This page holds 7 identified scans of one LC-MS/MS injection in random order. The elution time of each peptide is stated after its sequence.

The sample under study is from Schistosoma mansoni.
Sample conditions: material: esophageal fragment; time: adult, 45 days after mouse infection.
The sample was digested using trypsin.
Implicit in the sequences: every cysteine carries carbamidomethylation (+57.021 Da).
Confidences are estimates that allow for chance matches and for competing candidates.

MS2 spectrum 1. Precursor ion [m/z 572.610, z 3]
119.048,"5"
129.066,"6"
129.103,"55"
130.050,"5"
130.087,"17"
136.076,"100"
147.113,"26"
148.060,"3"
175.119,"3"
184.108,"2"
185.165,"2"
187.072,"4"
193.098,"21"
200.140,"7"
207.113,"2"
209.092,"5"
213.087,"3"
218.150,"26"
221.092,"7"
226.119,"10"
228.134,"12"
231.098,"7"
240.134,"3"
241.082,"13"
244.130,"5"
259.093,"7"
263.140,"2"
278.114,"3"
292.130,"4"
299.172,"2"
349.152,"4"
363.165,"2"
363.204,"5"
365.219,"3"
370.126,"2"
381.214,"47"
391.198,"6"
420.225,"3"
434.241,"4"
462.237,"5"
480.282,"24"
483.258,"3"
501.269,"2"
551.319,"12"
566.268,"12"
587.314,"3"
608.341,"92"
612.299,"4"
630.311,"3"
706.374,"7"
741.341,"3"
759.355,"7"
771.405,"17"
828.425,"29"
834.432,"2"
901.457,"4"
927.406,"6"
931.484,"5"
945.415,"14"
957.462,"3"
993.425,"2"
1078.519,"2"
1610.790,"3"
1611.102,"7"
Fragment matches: y1 +K 147.11 | y2 +A 218.15 | y3 +Y 381.21 | y4 +V 480.28 | y5 +A 551.32 | y6 +G 608.34 | y7 +Y 771.41 | y8 +G 828.43 | y9 +E 957.46 | b2 +DK 244.13 | b4 +KE 501.27 | b5 +E 630.31 | b6 +E 759.36 | b8 +EG 945.42 | y1-H2O 129.10 | y1-NH3 130.09 | y2-H2O 200.14 | y3-H2O 363.20 | b2-H2O 226.12 | b4-H2O 483.26 | b5-H2O 612.30 | b6-H2O 741.34 | b8-H2O 927.41 | internal GA 129.07 | internal EG 187.07 | internal GY-CO 193.10 | internal GY 221.09 | internal GAV 228.13 | internal EE-CO 231.10 | internal EE-H2O 241.08 | internal EE 259.09 | internal VY 263.14 | internal GYG 278.11 | internal YGA 292.13 | internal GYGA 349.15 | internal YGAV 391.20 | Y immonium 136.08
Leading candidate: DKKEEEEGYGAVYAK
Est. probability: 99%
RT: 25.8 min

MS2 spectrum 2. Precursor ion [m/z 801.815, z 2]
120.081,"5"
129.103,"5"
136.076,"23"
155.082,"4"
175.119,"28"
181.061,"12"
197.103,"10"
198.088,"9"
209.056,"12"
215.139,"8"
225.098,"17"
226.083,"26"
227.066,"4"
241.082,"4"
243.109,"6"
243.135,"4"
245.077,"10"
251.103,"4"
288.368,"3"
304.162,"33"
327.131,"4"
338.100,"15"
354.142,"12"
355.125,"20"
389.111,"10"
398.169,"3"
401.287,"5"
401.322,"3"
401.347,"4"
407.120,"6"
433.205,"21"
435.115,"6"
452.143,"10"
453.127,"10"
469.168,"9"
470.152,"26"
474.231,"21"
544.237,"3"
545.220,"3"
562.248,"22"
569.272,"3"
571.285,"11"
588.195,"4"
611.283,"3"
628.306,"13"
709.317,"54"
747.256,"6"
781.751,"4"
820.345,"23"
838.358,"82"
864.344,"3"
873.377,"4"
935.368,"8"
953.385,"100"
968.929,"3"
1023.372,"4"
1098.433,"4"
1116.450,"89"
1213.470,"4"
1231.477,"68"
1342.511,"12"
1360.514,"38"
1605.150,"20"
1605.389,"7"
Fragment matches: y1 +R 175.12 | y2 +E 304.16 | y3 +E 433.21 | y4 +E 562.25 | y5 +F 709.32 | y6 +E 838.36 | y7 +D 953.39 | y8 +Y 1116.45 | y9 +D 1231.48 | y10 +E 1360.51 | b2 +QN 243.11 | y4-H2O 544.24 | y4-NH3 545.22 | y6-H2O 820.35 | y7-H2O 935.37 | y8-H2O 1098.43 | y9-H2O 1213.47 | y10-H2O 1342.51 | b2-H2O 225.10 | b2-NH3 226.08 | b3-H2O 354.14 | b3-NH3 355.13 | b4-H2O 469.17 | b4-NH3 470.15 | b6-H2O 747.26 | b8-H2O 1023.37 | internal ED-H2O 227.07 | internal ED 245.08 | F immonium 120.08 | Y immonium 136.08
Leading candidate: QNEDYDEFEEER
Est. probability: 99%
RT: 37.9 min

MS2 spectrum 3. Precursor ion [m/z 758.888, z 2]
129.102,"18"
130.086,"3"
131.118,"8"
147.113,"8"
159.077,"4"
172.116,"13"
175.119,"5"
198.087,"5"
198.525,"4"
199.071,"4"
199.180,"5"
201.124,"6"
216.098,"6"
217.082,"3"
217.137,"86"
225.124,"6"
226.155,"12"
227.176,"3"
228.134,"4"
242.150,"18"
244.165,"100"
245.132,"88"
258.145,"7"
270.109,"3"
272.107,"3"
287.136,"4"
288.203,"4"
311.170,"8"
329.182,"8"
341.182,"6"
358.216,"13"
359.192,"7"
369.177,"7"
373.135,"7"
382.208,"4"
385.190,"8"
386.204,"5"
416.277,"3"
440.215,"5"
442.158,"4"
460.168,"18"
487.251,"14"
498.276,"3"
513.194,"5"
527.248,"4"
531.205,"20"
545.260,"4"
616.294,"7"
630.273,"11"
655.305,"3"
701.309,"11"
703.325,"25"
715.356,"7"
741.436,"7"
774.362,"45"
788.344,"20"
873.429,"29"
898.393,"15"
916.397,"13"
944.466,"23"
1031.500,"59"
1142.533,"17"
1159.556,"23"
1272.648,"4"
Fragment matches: y1 +K 147.11 | y2 +P 244.17 | y3 +D 359.19 | y5 +GA 487.25 | y6 +E 616.29 | y7 +S 703.33 | y8 +A 774.36 | y9 +V 873.43 | y10 +A 944.47 | y11 +S 1031.50 | y12 +Q 1159.56 | y13 +I 1272.65 | b2 +ML 245.13 | b3 +I 358.22 | y1-H2O 129.10 | y1-NH3 130.09 | y2-H2O 226.16 | y3-H2O 341.18 | y12-NH3 1142.53 | a2 217.14 | internal SA 159.08 | internal QS-H2O 198.09 | internal SE-H2O 199.07 | internal LI-CO 199.18 | internal QS 216.10 | internal SE 217.08 | internal LI 227.18 | internal IQ 242.15 | internal SAV 258.15 | internal QSA 287.14 | internal IQS-H2O 311.17 | internal IQS 329.18 | internal EGAD 373.14 | internal QSAV 386.20
Leading candidate: MLIQSAVASEGADPK
Est. probability: 99%
RT: 42.4 min

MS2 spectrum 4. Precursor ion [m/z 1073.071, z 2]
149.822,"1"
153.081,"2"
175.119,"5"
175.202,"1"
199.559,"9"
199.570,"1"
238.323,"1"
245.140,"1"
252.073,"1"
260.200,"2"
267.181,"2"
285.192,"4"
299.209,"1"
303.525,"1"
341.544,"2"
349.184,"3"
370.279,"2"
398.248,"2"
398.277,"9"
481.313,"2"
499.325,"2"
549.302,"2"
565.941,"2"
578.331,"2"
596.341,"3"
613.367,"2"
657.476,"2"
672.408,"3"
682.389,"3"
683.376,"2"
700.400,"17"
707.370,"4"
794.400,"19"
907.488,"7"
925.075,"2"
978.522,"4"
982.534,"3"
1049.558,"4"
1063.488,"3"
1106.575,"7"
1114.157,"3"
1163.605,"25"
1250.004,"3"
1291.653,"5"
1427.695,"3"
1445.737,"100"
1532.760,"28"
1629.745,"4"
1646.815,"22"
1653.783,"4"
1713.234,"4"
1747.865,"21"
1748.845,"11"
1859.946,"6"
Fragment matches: y1 +R 175.12 | y3 +SS 349.18 | y5 +SL 549.30 | y7 +GT 707.37 | y8 +S 794.40 | y9 +I 907.49 | y10 +A 978.52 | y11 +A 1049.56 | y12 +G 1106.58 | y13 +G 1163.61 | y14 +Q 1291.65 | y16 +PG 1445.74 | y17 +S 1532.76 | y18 +N 1646.82 | y19 +T 1747.87 | b3 +KGV 285.19 | b4 +L 398.28 | b5 +T 499.33 | b6 +N 613.37 | b7 +S 700.40 | b10 +PGQ 982.53 | b3-H2O 267.18 | b5-H2O 481.31 | b6-NH3 596.34 | b7-H2O 682.39 | b7-NH3 683.38 | a4 370.28 | a7 672.41
Leading candidate: KGVLTNSPGQGGAAISGTSLSSR
Est. probability: 99%
RT: 37.3 min

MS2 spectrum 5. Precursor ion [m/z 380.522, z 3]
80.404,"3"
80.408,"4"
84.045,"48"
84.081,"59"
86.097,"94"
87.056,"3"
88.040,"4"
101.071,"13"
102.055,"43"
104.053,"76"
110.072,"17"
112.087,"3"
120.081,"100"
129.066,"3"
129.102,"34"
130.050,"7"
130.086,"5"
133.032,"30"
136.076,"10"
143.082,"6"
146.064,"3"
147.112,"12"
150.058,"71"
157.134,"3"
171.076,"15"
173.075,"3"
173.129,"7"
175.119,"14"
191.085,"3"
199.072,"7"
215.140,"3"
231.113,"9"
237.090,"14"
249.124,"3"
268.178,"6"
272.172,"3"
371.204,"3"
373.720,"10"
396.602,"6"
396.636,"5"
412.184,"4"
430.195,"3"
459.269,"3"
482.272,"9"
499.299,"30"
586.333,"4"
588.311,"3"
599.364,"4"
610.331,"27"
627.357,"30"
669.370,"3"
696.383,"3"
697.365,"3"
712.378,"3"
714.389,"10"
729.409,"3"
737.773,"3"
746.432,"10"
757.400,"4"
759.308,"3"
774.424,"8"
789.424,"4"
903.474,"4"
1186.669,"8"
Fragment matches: y1 +M 150.06 | y2 +S 237.09 | b4 499.30 | b5 +Q 627.36 | b6 +F 774.42 | b7 +E 903.47 | b2-NH3 268.18 | b4-NH3 482.27 | b5-NH3 610.33 | b6-NH3 757.40 | a5 599.36 | a6 746.43 | internal RVD 371.20 | E-H2O immonium 84.05 | K-NH3 immonium 84.08 | D immonium 88.04 | Q immonium 101.07 | E immonium 102.06 | M immonium 104.05 | R-NH3 immonium 112.09 | F immonium 120.08
Leading candidate: KRVDQFESM
Est. probability: 99%
RT: 31.0 min

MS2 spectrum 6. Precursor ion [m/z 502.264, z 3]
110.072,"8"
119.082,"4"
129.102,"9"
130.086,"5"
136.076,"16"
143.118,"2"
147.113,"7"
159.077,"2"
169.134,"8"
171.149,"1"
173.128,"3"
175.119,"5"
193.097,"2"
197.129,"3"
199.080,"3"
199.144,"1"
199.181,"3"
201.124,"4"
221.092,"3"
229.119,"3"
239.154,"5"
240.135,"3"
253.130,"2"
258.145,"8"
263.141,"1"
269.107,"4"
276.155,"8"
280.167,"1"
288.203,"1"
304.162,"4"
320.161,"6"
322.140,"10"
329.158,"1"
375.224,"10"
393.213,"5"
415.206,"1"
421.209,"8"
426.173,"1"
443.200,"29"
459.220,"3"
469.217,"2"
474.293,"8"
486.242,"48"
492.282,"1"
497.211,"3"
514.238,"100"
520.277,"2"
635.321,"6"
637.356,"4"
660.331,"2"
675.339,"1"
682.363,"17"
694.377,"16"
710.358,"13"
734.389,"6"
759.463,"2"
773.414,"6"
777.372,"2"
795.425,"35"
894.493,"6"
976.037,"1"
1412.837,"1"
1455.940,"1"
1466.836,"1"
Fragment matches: y1 +K 147.11 | y2 +E 276.16 | y3 +V 375.22 | y4 +V 474.29 | y5 +Y 637.36 | y6 +G 694.38 | y7 +T 795.43 | y8 +V 894.49 | b3 +RDG 329.16 | b4 +N 443.20 | b5 +A 514.24 | b7 +PV 710.36 | y1-H2O 129.10 | y1-NH3 130.09 | y2-H2O 258.15 | b4-NH3 426.17 | b5-NH3 497.21 | a4 415.21 | a5 486.24 | a7 682.36 | internal TG 159.08 | internal PV-CO 169.13 | internal VV-CO 171.15 | internal VT-CO 173.13 | internal GY-CO 193.10 | internal PV 197.13 | internal VV 199.14 | internal VT 201.12 | internal GY 221.09 | internal VE 229.12 | internal YV 263.14 | internal GYV 320.16 | internal TGY 322.14 | internal VTGY 421.21 | Y immonium 136.08
Leading candidate: RDGNAPVTGYVVEK
Est. probability: 99%
RT: 30.4 min

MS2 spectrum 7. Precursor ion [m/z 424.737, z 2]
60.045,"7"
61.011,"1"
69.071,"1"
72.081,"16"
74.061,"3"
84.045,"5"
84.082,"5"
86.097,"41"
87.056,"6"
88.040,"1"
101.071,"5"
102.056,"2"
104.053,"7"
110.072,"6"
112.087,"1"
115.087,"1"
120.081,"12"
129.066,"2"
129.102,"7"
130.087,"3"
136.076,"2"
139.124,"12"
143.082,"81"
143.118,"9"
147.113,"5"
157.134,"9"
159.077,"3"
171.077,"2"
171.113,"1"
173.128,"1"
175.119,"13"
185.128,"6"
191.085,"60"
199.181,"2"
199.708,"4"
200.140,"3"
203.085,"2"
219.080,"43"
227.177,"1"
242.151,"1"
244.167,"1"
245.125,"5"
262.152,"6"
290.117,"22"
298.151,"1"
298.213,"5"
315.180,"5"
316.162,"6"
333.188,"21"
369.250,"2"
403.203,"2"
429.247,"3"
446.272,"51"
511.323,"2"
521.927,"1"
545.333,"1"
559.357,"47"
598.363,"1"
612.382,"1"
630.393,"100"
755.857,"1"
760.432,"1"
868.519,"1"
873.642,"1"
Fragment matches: y1 +R 175.12 | y2 +S 262.15 | y3 +A 333.19 | y4 +L 446.27 | y5 +L 559.36 | y6 +A 630.39 | b2 +SM 219.08 | b3 +A 290.12 | b4 +L 403.20 | y2-NH3 245.13 | y3-H2O 315.18 | y3-NH3 316.16 | y4-NH3 429.25 | y6-H2O 612.38 | a1 60.05 | a2 191.09 | internal AL-CO 157.13 | internal AS 159.08 | internal AL 185.13 | internal LL-CO 199.18 | internal MA 203.09 | internal LL 227.18 | internal ALL 298.21 | internal ALLA 369.25 | L/I immonium 86.10 | M immonium 104.05 | R-NH3 immonium 112.09
Leading candidate: SMALLASR
Est. probability: 99%
RT: 37.6 min